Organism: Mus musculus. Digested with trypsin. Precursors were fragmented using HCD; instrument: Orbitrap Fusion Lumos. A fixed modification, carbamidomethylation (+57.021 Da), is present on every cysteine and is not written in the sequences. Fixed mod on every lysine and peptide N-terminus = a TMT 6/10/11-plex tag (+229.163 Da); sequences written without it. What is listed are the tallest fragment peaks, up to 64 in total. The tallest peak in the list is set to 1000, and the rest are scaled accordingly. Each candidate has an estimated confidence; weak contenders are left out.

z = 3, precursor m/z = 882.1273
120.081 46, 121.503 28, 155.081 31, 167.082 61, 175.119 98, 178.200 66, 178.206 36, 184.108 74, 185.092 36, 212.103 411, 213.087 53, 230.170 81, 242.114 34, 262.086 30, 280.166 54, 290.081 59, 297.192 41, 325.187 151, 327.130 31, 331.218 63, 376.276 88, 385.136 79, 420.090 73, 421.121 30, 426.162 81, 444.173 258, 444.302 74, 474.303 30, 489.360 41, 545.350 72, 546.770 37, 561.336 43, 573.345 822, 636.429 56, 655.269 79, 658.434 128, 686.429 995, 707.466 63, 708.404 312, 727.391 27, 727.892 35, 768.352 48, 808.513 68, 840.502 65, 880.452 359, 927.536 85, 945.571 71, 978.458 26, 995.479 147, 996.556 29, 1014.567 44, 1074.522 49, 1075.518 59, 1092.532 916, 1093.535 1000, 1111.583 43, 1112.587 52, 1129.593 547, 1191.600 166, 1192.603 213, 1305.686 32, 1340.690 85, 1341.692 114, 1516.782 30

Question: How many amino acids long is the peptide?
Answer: 23 residues in total.

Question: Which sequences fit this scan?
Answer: TLEIPGSSDPNIVPDGDFSSLVR
Probability: 99%

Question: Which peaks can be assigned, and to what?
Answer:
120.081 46 [immonium F], 121.503 28 [n/a], 155.081 31 [internal PG], 167.082 61 [n/a], 175.119 98 [y1], 178.200 66 [n/a], 178.206 36 [n/a], 184.108 74 [internal PN-CO], 185.092 36 [internal DP-CO], 212.103 411 [internal PN], 213.087 53 [internal DP], 230.170 81 [tag ion], 242.114 34 [internal PGS], 262.086 30 [n/a], 280.166 54 [n/a], 290.081 59 [n/a], 297.192 41 [n/a], 325.187 151 [internal PNI], 327.130 31 [internal DPN], 331.218 63 [b1], 376.276 88 [n/a], 385.136 79 [internal PDGD], 420.090 73 [n/a], 421.121 30 [n/a], 426.162 81 [n/a], 444.173 258 [internal PGSSD], 444.302 74 [b2], 474.303 30 [y4], 489.360 41 [n/a], 545.350 72 [a3], 546.770 37 [y10++], 561.336 43 [y5], 573.345 822 [b3], 636.429 56 [n/a], 655.269 79 [n/a], 658.434 128 [a4], 686.429 995 [b4], 707.466 63 [n/a], 708.404 312 [y6], 727.391 27 [n/a], 727.892 35 [n/a], 768.352 48 [n/a], 808.513 68 [n/a], 840.502 65 [b6], 880.452 359 [y8], 927.536 85 [b7], 945.571 71 [n/a], 978.458 26 [y9-NH3], 995.479 147 [y9], 996.556 29 [b8-H2O], 1014.567 44 [b8], 1074.522 49 [y10-H2O], 1075.518 59 [y10-H2O 13C], 1092.532 916 [y10], 1093.535 1000 [y10 13C], 1111.583 43 [b9-H2O], 1112.587 52 [b9-H2O 13C], 1129.593 547 [b9], 1191.600 166 [y11], 1192.603 213 [y11 13C], 1305.686 32 [n/a], 1340.690 85 [b11], 1341.692 114 [b11 13C], 1516.782 30 [n/a]